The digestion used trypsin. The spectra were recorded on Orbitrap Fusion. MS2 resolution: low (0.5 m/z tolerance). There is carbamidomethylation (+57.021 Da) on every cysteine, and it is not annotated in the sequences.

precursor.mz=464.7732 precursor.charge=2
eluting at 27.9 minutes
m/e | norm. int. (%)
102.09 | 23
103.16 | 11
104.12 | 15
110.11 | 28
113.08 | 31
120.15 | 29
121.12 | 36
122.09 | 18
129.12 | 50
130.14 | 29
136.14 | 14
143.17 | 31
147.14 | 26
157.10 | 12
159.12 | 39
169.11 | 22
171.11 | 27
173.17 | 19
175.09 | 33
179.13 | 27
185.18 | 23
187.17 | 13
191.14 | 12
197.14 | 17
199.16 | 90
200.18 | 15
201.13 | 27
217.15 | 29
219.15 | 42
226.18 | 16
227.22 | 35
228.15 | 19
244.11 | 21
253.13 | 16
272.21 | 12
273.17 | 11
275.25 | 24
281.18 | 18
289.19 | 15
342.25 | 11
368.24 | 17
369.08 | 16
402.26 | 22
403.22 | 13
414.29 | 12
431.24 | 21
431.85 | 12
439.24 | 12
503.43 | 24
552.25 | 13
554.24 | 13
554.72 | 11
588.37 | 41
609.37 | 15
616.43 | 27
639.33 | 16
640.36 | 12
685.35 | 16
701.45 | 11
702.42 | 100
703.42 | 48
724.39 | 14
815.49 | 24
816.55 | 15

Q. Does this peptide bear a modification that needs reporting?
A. No.

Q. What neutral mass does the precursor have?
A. 927.532 Da, calculated as (m/z − 1.00728) × 2.

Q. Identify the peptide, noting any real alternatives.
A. LLNWINR (0.99)

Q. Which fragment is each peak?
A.
- y1, 175.09
- y2, 289.19
- y3, 402.26
- y4, 588.37
- y5, 702.42
- y6, 815.49
- b2, 227.22
- y1-H2O, 157.10
- y2-NH3, 272.21
- y5-NH3, 685.35
- a2, 199.16
- Imm-W, 159.12
- y5 iso1, 703.42
- y6 iso1, 816.55